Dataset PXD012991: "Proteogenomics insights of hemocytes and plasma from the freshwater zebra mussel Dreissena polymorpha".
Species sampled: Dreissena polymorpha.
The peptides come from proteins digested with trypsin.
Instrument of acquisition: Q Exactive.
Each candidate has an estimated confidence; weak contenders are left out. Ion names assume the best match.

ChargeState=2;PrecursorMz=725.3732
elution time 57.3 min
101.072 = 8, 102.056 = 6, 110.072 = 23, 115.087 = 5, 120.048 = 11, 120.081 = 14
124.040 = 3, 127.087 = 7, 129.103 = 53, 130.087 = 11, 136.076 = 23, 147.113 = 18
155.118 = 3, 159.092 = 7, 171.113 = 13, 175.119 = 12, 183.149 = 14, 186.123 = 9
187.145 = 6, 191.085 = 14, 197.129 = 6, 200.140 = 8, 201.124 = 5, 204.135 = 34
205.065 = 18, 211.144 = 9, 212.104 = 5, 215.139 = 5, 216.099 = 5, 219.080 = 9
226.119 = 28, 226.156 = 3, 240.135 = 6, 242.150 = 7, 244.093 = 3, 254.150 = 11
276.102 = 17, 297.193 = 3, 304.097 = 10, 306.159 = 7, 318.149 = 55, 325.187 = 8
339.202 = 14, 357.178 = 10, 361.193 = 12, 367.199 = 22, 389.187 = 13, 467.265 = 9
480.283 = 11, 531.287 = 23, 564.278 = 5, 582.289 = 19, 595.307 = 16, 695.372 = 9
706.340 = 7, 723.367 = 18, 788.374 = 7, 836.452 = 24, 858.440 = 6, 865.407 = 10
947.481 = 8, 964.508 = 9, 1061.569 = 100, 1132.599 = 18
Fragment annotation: 147.11 y1 | 204.14 y2 | 367.20 y3 | 480.28 y4 | 595.31 y5 | 723.37 y6 | 836.45 y7 | 964.51 y8 | 1061.57 y9 | 531.29 y9(2+) | 1132.60 y10 | 171.11 b2 | 318.15 b3 | 389.19 b4 | 129.10 y1-H2O | 130.09 y1-NH3 | 186.12 y2-H2O | 706.34 y6-NH3 | 947.48 y8-NH3 | 254.15 b3-CH4SO | 325.19 b4-CH4SO | 361.19 a4 | 191.09 internal M(ox)A-CO | 205.07 internal GM(ox) | 216.10 internal QD-CO | 219.08 internal M(ox)A | 226.12 internal PQ | 242.15 internal QI | 244.09 internal QD | 276.10 internal GM(ox)A | 339.20 internal PQI | 357.18 internal IQD | 467.27 internal PQIQ | 582.29 internal PQIQD | 695.37 internal PQIQDL | 101.07 Imm-Q | 136.08 Imm-Y
Best hit: LGM(ox)APQIQDLYGK
P(correct): 99%
PTMs: oxidation on M3
Calculated mass: 1448.7334 Da
Explained intensity: 77%
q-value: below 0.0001
Source protein: Ras GTPase-activating-like protein IQGAP1 (DPMN_106592, A0A9D4K591)
Species: Dreissena polymorpha
Observed mass: 1448.732 Da